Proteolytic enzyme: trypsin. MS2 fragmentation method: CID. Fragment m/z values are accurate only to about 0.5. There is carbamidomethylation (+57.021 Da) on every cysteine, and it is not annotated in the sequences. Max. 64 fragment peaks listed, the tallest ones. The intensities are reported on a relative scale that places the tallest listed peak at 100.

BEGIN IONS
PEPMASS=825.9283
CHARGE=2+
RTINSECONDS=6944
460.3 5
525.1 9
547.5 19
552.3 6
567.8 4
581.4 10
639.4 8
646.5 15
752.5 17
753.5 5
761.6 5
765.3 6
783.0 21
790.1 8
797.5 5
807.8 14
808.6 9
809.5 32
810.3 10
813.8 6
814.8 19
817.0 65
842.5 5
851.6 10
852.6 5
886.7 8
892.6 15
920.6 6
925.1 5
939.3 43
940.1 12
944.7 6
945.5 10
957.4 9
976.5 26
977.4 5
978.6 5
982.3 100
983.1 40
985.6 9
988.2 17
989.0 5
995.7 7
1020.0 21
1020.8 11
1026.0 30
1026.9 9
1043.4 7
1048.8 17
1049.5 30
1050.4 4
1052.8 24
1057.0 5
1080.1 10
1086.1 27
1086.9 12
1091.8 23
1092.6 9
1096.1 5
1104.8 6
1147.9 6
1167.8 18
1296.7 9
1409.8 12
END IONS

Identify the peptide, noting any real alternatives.
QLLEDGWYVSALTR
Confidence: secure, 99%

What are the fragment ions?
  460.3 y4
  547.5 y5
  646.5 y6
  809.5 y7
  995.7 y8
  1052.8 y9
  1167.8 y10
  1296.7 y11
  1409.8 y12
  842.5 b7
  1104.8 b9
  978.6 y8-NH3
  581.4 b5-H2O
  639.4 b6-NH3
  817.0 parent-H2O^2